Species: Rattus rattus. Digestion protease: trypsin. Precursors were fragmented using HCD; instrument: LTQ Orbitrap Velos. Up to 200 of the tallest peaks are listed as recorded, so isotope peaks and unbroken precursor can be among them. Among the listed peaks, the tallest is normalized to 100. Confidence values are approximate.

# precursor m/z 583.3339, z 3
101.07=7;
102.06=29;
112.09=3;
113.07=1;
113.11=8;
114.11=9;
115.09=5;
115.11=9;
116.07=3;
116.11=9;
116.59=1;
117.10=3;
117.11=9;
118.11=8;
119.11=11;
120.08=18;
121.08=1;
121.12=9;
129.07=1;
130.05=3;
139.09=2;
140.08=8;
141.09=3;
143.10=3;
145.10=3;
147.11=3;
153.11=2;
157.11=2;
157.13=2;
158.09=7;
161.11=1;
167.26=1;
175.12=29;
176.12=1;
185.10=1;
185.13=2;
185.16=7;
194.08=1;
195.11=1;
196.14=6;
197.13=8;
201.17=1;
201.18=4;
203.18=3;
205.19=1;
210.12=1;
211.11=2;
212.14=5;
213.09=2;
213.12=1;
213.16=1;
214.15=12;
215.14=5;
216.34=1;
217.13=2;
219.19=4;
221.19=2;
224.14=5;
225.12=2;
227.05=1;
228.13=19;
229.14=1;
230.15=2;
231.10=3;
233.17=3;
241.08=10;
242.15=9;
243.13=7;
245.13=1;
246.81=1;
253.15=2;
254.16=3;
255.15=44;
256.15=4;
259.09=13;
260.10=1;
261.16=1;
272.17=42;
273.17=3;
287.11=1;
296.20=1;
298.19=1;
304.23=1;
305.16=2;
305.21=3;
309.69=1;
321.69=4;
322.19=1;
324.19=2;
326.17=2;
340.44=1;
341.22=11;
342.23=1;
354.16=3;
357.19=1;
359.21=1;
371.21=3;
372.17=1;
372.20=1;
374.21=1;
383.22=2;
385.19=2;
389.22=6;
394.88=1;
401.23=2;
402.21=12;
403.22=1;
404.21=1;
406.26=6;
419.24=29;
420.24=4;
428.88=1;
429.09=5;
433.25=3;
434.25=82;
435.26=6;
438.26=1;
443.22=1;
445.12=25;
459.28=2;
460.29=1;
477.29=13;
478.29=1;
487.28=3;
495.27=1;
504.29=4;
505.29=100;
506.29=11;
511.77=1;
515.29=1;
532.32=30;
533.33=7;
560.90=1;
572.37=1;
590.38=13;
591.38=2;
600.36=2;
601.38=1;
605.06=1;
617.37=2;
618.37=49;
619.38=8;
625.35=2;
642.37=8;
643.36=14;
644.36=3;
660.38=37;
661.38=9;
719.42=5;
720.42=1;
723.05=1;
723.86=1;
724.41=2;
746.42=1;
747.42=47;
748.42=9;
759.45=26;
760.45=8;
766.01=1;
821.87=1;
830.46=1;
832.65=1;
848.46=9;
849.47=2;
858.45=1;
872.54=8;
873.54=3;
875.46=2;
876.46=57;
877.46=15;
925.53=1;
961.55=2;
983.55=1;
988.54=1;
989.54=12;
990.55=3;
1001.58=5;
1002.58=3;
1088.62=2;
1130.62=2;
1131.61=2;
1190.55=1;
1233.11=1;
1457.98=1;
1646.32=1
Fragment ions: 101.07 [Q immonium], 102.06 [E immonium], 112.09 [R-NH3 immonium], 113.11 [reporter], 114.11 [reporter], 115.11 [reporter], 116.11 [reporter], 117.10 [reporter], 117.11 [reporter], 118.11 [reporter], 119.11 [reporter], 121.12 [reporter], 157.11 [y1-H2O], 157.13 [AI-CO internal], 158.09 [y1-NH3], 175.12 [y1], 176.12 [y1 M+1], 185.13 [AI internal], 185.16 [LV-CO internal], 210.12 [y3²⁺], 213.16 [LV internal], 214.15 [QL-CO internal], 215.14 [IE-CO internal], 217.13 [FP-CO internal], 225.12 [IE-H2O internal], 228.13 [VQ internal], 229.14 [VQ internal M+1], 231.10 [EE-CO internal], 233.17 [LF-CO internal], 241.08 [EE-H2O internal], 242.15 [QL internal], 243.13 [IE internal], 245.13 [FP internal], 254.16 [y2-H2O], 255.15 [y2-NH3], 256.15 [y2-NH3 M+1], 259.09 [EE internal], 260.10 [EE internal M+1], 261.16 [LF internal], 272.17 [y2], 273.17 [y2 M+1], 305.21 [cleaved tag], 341.22 [LVQ internal], 342.23 [LVQ internal M+1], 389.22 [QLF internal], 401.23 [y3-H2O], 402.21 [y3-NH3], 403.22 [y3-NH3 M+1], 406.26 [a1], 419.24 [y3], 420.24 [y3 M+1], 434.25 [b1], 435.26 [b1 M+1], 477.29 [a2], 487.28 [b2-H2O], 505.29 [b2], 506.29 [b2 M+1], 532.32 [y4], 533.33 [y4 M+1], 590.38 [a3], 591.38 [a3 M+1], 600.36 [b3-H2O], 618.37 [b3], 619.38 [b3 M+1], 643.36 [y5-NH3], 644.36 [y5-NH3 M+1], 660.38 [y5], 661.38 [y5 M+1], 719.42 [a4], 720.42 [a4 M+1], 747.42 [b4], 748.42 [b4 M+1], 759.45 [y6], 760.45 [y6 M+1], 848.46 [a5], 849.47 [a5 M+1], 858.45 [b5-H2O], 872.54 [y7], 873.54 [y7 M+1], 876.46 [b5], 877.46 [b5 M+1], 961.55 [a6], 983.55 [y8-H2O], 989.54 [b6], 990.55 [b6 M+1], 1001.58 [y8], 1002.58 [y8 M+1], 1088.62 [b7], 1130.62 [y9], 1131.61 [y9 M+1]
Top candidate: [+304.2054]-EAIEELVQLFPR [99%]
Modifications: an iTRAQ 8-plex tag on the N-terminus
Formula: C73[13C]7H130N19[15N]O23
Share of listed intensity explained: 83%
Bond coverage: 11 of 11
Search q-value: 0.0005
Measured neutral mass: 1746.980 Da
Order not shown by the fragments: none